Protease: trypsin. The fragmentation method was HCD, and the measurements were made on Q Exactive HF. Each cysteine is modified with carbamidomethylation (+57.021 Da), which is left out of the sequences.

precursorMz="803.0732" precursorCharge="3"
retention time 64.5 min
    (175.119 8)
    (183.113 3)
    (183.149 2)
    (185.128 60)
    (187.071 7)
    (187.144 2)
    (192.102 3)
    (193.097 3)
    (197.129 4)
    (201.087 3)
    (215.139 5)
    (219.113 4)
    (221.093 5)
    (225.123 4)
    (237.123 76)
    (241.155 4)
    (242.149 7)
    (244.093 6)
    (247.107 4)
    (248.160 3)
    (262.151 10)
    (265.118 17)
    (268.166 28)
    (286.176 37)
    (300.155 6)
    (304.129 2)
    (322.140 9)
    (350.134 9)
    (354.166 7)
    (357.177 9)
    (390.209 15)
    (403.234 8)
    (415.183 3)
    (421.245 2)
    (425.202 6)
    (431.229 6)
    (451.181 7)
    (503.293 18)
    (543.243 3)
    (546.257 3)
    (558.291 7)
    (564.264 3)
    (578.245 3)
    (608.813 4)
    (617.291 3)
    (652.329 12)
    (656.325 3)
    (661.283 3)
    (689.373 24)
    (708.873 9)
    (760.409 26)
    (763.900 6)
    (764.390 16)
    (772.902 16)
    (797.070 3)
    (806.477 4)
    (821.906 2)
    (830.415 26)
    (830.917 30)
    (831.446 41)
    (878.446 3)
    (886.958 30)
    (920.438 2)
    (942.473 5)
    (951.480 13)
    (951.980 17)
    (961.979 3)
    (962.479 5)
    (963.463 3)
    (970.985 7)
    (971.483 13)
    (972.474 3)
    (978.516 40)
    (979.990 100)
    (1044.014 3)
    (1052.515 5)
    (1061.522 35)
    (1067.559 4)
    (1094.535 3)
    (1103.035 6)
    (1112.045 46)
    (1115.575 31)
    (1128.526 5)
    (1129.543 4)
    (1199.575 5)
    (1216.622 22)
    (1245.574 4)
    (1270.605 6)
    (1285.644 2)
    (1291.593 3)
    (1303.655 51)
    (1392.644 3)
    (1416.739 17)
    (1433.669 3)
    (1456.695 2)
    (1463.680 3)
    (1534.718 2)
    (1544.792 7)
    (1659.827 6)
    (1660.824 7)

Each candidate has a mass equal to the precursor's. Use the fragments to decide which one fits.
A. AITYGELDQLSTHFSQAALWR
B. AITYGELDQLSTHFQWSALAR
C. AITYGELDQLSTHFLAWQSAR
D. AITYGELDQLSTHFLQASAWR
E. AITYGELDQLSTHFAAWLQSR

E = AITYGELDQLSTHFAAWLQSR. Match counts for b and y ions: 22 for A, 22 for B, 22 for C, 22 for D and 27 for E.

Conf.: very strong
Annotation:
175.119 y1
262.151 y2
390.209 y3
503.293 y4
689.373 y5
760.409 y6
831.446 y7
978.516 y8
1115.575 y9
558.291 y9++
1216.622 y10
608.813 y10++
1303.655 y11
652.329 y11++
1416.739 y12
708.873 y12++
1544.792 y13
772.902 y13++
1659.827 y14
830.415 y14++
886.958 y15++
951.480 y16++
979.990 y17++
1061.522 y18++
1112.045 y19++
185.128 b2
286.176 b3
1285.644 y11-H2O
763.900 y13-H2O++
764.390 y13-NH3++
821.906 y14-NH3++
878.446 y15-NH3++
942.473 y16-H2O++
970.985 y17-H2O++
971.483 y17-NH3++
1052.515 y18-H2O++
1103.035 y19-H2O++
268.166 b3-H2O
431.229 b4-H2O
617.291 b6-H2O
797.070 parent-H2O+++
187.071 int(GE)
187.144 int(IT-CO)
193.097 int(YG-CO)
197.129 int(IT-H2O)
215.139 int(IT)
219.113 int(FA)
221.093 int(YG)
237.123 int(TY-CO)
242.149 int(QL)
244.093 int(DQ)
247.107 int(TY-H2O)
265.118 int(TY)
300.155 int(GEL)
304.129 int(TYG-H2O)
322.140 int(TYG)
350.134 int(YGE)
357.177 int(LDQ)
415.183 int(GELD)
451.181 int(TYGE)
830.917 y14++ 13C
951.980 y16++ 13C
1660.824 y14 13C